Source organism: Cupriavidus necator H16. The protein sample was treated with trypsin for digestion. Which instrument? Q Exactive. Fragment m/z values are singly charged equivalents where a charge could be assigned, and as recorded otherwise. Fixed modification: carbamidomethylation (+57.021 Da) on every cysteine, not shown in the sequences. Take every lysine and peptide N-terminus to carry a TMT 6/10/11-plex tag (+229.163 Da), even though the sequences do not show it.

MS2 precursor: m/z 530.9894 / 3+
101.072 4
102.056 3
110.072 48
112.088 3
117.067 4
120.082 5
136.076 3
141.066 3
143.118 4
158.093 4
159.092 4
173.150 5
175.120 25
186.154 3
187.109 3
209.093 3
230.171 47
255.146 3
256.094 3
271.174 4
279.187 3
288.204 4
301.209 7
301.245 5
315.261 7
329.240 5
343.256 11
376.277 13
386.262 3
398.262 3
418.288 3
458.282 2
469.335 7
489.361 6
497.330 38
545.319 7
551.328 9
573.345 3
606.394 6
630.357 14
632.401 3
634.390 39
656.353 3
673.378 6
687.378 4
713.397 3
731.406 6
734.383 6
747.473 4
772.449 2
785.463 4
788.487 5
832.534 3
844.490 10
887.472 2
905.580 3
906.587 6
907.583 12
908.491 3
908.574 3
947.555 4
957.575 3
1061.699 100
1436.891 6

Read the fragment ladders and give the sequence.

From precursor m/z 530.9894 and charge 3+, the neutral mass comes to 1589.946 Da.

The y series is read from the C-terminus and starts from water plus a proton (19.018):
y1 175.120: +156.102 = R
y ion 630.357: +455.237 = a gap (residues unknown)
y ion 731.406: +101.049 = T
y ion 844.490: +113.084 = L/I
y ion 957.575: +113.085 = L/I
From the last y ion to the whole peptide (MH+): 633.38 = a gap (residues unknown)

The b ions, taken from the N-terminus, build up from a proton (1.007):
b1 301.209: +300.202 = A with the terminal +229.16
b2 398.262: +97.053 = P
b3 497.330: +99.068 = V
b4 634.390: +137.060 = H
b5 747.473: +113.083 = L/I

What the steps support is APVHLLT<455.237>R; they leave the rest open. L stands for leucine or isoleucine, which have the same mass.

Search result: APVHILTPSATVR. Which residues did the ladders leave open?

Gap 455.237 -> PSATV (455.238)
Whole peptide: calculated 1589.946 Da, measured 1589.946.

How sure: 99%
Fragment assignments:
- 175.12: y1
- 630.36: y6
- 731.41: y7
- 844.49: y8
- 957.58: y9
- 301.21: b1
- 398.26: b2
- 497.33: b3
- 634.39: b4
- 747.47: b5
- 573.35: b9 2+
- 158.09: y1-NH3
- 713.40: y7-H2O
- 469.34: a3
- 606.39: a4
- 110.07: immonium H
- 112.09: immonium R-NH3
- 230.17: whole tag